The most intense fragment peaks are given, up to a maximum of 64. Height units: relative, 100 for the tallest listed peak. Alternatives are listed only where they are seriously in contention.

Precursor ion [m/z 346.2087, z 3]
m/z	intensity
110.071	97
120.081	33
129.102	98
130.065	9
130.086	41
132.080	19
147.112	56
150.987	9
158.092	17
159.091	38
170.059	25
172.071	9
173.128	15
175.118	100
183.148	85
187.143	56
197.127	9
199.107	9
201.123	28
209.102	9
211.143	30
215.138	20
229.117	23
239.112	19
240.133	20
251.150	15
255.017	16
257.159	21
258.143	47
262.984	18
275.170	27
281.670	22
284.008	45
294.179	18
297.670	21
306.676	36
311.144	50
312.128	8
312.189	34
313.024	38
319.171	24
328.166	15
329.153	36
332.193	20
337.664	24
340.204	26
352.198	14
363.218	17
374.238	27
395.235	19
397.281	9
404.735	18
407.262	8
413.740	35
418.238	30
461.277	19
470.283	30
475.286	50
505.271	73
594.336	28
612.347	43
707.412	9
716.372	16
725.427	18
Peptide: PLTLHTVQK (prob. 0.99)
PTMs: none; Molecular formula: C47H81N13O13; Precursor mass error: -3.3 ppm; Species: Homo sapiens; Residues whose order the peaks leave open: none
Labelled peaks:
110.071	97	H immonium
120.081	33	?
129.102	98	y1-H2O
130.065	9	?
130.086	41	y1-NH3
132.080	19	?
147.112	56	y1
150.987	9	?
158.092	17	?
159.091	38	?
170.059	25	?
172.071	9	?
173.128	15	int TV-CO
175.118	100	?
183.148	85	a2
187.143	56	int LT-CO
197.127	9	int LT-H2O
199.107	9	?
201.123	28	int TV
209.102	9	?
211.143	30	b2
215.138	20	int LT
229.117	23	?
239.112	19	int HT
240.133	20	?
251.150	15	int LH
255.017	16	?
257.159	21	y2-H2O
258.143	47	y2-NH3
262.984	18	?
275.170	27	y2
281.670	22	b5++
284.008	45	?
294.179	18	b3-H2O
297.670	21	y5-H2O++
306.676	36	y5++
311.144	50	?
312.128	8	?
312.189	34	b3
313.024	38	?
319.171	24	?
328.166	15	?
329.153	36	?
332.193	20	b6++
337.664	24	?
340.204	26	parent-H2O+++
352.198	14	int TLH
363.218	17	y6++
374.238	27	y3
395.235	19	?
397.281	9	?
404.735	18	y7-H2O++
407.262	8	b4-H2O
413.740	35	y7++
418.238	30	?
461.277	19	y8-H2O++
470.283	30	y8++
475.286	50	y4
505.271	73	?
594.336	28	y5-H2O
612.347	43	y5
707.412	9	y6-H2O
716.372	16	?
725.427	18	y6

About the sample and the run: Sample from Homo sapiens. The experiment used HCD for fragmentation.